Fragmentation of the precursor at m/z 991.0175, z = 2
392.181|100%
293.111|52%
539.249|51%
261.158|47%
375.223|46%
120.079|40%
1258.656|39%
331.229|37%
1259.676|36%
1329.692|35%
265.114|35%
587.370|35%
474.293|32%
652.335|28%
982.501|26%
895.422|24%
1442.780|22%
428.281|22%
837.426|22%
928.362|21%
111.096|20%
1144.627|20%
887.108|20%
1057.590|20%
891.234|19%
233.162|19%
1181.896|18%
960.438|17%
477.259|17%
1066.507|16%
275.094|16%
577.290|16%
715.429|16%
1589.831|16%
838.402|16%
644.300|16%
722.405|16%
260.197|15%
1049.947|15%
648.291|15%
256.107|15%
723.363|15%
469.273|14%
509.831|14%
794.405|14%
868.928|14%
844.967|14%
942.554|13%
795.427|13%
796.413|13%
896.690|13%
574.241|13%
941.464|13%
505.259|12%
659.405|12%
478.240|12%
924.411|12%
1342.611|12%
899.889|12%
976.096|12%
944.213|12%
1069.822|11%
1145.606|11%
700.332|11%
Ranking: no peptide assigned
Measured neutral mass: 1980.020 Da

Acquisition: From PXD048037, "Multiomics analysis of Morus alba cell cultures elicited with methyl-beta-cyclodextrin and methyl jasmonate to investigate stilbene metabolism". The sample was prepared from Morus alba. Recorded for this sample: material: suspension culture cells; extract: total protein, phenol extraction, tryptic digest; time: 24 h. Proteins were cut into peptides with trypsin. The spectra come from 6550 iFunnel Q-TOF LC/MS, and fragmentation was by CID.